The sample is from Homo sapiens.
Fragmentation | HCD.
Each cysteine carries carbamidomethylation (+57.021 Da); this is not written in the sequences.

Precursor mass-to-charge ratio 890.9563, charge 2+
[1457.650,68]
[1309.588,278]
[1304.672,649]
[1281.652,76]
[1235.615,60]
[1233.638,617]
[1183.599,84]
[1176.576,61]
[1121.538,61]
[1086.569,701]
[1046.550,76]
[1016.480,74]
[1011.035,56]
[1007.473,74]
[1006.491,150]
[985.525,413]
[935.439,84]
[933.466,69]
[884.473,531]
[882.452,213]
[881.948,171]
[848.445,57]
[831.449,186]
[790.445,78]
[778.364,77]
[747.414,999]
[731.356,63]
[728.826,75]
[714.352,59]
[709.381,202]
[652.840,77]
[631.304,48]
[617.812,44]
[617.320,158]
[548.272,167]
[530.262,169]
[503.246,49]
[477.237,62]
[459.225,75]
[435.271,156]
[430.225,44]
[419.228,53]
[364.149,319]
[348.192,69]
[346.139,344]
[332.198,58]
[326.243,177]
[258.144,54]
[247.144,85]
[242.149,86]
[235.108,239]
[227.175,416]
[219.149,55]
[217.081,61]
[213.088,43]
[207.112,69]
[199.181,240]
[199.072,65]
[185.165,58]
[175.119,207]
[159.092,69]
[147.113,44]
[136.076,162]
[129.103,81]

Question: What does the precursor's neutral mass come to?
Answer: 1779.898 Da, found by subtracting 1.00728 from the m/z and multiplying the difference by 2.

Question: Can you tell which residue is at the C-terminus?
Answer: Arginine (R)

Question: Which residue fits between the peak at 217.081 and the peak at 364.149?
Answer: The gap is 147.068, which matches phenylalanine (F), residue mass 147.068.

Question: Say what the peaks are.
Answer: 175.119 [y1 +R]; 435.271 [y3 +FL]; 747.414 [y6 +PSQ]; 884.473 [y7 +H]; 985.525 [y8 +T]; 1086.569 [y9 +T]; 1233.638 [y10 +F]; 617.320 [y10²⁺]; 1304.672 [y11 +A]; 652.840 [y11²⁺]; 709.381 [y12²⁺ +L]; 217.081 [b2 +ES]; 364.149 [b3 +F]; 477.237 [b4 +L]; 548.272 [b5 +A]; 199.072 [b2-H2O]; 346.139 [b3-H2O]; 459.225 [b4-H2O]; 530.262 [b5-H2O]; 1016.480 [b9-H2O]; 881.948 [precursor-H2O²⁺]; 207.112 [int SF-CO]; 235.108 [int SF]; 332.198 [int FLA]; 348.192 [int SFL]; 419.228 [int SFLA]; 882.452 [precursor-H2O²⁺ isotope]

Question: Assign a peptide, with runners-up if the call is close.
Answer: ESFLAFTTHPSQFLR
Probability: 99%

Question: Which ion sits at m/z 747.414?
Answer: The annotation at m/z 747.414 is y6, which stands for the last 6 residues (PSQFLR), charge 1+.

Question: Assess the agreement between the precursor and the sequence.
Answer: The computed m/z is 890.9545; the error is therefore +2.0 ppm.

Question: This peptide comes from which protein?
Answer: Exportin-5 (XPO5, Q9HAV4), residues 354 to 368.

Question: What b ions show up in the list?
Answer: b2, b3, b4 and b5.